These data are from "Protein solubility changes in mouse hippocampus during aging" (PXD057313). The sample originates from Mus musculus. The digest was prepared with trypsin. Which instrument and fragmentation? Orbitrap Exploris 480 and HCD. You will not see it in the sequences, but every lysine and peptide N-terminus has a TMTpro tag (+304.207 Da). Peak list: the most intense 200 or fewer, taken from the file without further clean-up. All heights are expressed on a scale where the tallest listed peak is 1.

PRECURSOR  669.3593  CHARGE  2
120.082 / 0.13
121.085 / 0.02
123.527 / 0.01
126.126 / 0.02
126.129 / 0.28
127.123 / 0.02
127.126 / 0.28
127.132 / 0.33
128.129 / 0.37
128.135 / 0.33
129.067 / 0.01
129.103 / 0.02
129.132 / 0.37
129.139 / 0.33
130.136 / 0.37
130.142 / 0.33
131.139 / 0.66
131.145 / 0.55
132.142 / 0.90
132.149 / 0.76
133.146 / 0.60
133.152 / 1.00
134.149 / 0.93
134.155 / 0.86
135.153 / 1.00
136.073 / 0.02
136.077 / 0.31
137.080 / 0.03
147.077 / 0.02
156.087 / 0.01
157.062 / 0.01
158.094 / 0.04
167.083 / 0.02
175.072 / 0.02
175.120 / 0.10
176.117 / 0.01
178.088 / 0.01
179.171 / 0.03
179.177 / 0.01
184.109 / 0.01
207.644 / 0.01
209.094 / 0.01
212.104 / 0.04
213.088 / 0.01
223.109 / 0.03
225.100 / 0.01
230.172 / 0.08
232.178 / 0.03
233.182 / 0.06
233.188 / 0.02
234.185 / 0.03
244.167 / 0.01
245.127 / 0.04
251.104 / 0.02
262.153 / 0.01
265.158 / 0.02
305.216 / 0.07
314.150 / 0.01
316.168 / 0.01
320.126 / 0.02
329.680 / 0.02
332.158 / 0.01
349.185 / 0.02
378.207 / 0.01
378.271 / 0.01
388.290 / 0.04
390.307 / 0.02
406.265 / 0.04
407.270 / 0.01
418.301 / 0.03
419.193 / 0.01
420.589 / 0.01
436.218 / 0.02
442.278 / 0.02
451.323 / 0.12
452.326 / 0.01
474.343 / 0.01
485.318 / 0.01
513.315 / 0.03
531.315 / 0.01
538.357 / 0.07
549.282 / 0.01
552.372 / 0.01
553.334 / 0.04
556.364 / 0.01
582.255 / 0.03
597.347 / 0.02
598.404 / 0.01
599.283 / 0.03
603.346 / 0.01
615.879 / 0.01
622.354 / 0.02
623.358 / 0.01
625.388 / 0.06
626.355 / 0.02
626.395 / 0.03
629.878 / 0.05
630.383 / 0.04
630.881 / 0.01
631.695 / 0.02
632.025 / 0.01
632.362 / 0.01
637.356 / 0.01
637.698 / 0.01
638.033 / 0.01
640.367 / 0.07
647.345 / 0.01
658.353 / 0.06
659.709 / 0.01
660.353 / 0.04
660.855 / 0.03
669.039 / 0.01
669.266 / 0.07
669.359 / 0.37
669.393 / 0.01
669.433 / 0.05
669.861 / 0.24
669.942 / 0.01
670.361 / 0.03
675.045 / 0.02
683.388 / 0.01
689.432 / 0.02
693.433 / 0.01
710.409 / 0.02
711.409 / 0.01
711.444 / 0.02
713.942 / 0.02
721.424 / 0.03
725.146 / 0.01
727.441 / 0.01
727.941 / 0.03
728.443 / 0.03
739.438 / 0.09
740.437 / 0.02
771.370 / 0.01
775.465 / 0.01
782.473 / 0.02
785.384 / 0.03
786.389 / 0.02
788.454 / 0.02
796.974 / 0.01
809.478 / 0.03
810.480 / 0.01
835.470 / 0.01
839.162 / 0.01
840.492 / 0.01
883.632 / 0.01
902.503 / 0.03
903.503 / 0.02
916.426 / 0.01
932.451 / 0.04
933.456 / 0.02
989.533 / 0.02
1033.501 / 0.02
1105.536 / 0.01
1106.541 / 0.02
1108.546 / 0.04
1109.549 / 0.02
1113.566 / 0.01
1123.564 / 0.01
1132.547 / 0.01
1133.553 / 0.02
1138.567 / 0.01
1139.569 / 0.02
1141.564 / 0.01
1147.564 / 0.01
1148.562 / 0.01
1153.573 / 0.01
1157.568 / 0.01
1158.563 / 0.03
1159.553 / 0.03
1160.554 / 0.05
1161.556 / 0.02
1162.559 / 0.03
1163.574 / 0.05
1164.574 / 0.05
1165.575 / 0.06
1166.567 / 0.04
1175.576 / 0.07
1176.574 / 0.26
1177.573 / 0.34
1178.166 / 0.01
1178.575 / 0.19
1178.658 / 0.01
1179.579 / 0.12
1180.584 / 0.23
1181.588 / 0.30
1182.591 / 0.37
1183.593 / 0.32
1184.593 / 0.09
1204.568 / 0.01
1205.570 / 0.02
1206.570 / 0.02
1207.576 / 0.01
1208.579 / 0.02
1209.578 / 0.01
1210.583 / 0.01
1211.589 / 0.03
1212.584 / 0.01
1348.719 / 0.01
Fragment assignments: 175.120 (y1); 262.153 (y2); 349.185 (y3); 436.218 (y4); 599.283 (y5); 785.384 (y7); 932.451 (y8); 406.265 (b1); 553.334 (b2); 640.367 (b3); 739.438 (b4); 902.503 (b5); 989.533 (b6); 158.094 (y1-NH3); 245.127 (y2-NH3); 332.158 (y3-NH3); 419.193 (y4-NH3); 582.255 (y5-NH3); 622.354 (b3-H2O); 721.424 (b4-H2O); 378.271 (a1); 711.444 (a4); 660.353 (prec-H2O^2+); 669.359 (prec^2+); 120.082 (F immonium); 136.077 (Y immonium); 305.216 (tag ion); 126.126 (reporter ion); 126.129 (reporter ion); 127.123 (reporter ion); 127.126 (reporter ion); 127.132 (reporter ion); 128.129 (reporter ion); 128.135 (reporter ion); 129.132 (reporter ion); 129.139 (reporter ion); 130.136 (reporter ion); 130.142 (reporter ion); 131.139 (reporter ion); 131.145 (reporter ion); 132.142 (reporter ion); 132.149 (reporter ion); 133.146 (reporter ion); 133.152 (reporter ion); 134.149 (reporter ion); 134.155 (reporter ion); 135.153 (reporter ion); 121.085 (F immonium isotope); 137.080 (Y immonium isotope); 407.270 (b1 isotope); 623.358 (b3-H2O isotope); 660.855 (prec-H2O^2+ isotope); 669.861 (prec^2+ isotope); 670.361 (prec^2+ 2nd isotope); 740.437 (b4 isotope); 786.389 (y7 isotope); 903.503 (b5 isotope); 933.456 (y8 isotope)
Peptide candidates:
#1 TFSVYSSSR [0.99]
Monoisotopic mass: 1336.6948 Da
Precursor mass error: +6.9 ppm
Intensity explained: 71%
Bonds covered: 8 of 8
Organism: Mus musculus
Measured neutral mass: 1336.704 Da
Order not fixed by the main ion series: none